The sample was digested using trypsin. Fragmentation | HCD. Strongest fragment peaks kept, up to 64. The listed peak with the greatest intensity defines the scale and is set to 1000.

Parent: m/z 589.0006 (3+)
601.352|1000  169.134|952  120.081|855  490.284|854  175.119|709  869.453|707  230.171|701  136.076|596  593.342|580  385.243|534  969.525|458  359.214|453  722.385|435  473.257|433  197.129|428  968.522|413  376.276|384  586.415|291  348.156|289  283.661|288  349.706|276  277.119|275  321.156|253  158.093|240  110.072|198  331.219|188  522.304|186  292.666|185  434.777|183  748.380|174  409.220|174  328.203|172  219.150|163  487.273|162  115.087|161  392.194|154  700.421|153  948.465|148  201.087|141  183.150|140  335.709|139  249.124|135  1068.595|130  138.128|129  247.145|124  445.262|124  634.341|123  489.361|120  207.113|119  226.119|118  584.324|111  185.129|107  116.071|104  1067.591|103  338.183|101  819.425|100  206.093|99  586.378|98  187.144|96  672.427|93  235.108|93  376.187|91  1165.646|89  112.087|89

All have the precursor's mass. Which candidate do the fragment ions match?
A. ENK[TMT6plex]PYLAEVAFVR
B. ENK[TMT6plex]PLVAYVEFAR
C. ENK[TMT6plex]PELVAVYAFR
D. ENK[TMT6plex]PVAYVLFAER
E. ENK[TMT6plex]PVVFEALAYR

E (ENK[TMT6plex]PVVFEALAYR). Matches (b and y ions) = 4 for A, 4 for B, 4 for C, 5 for D and 11 for E.

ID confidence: 99%
Identified fragments:
m/z 175.119: y1
m/z 338.183: y2
m/z 409.220: y3
m/z 522.304: y4
m/z 593.342: y5
m/z 722.385: y6
m/z 869.453: y7
m/z 968.522: y8
m/z 1067.591: y9
m/z 601.352: b3
m/z 349.706: b4 2+
m/z 158.093: y1-NH3
m/z 321.156: y2-NH3
m/z 392.194: y3-NH3
m/z 584.324: b3-NH3
m/z 292.666: b3-NH3 2+
m/z 348.156: FEA internal
m/z 376.187: VFE internal
m/z 112.087: immonium R-NH3
m/z 120.081: immonium F
m/z 136.076: immonium Y
m/z 230.171: intact tag
m/z 969.525: y8 isotope
m/z 1068.595: y9 isotope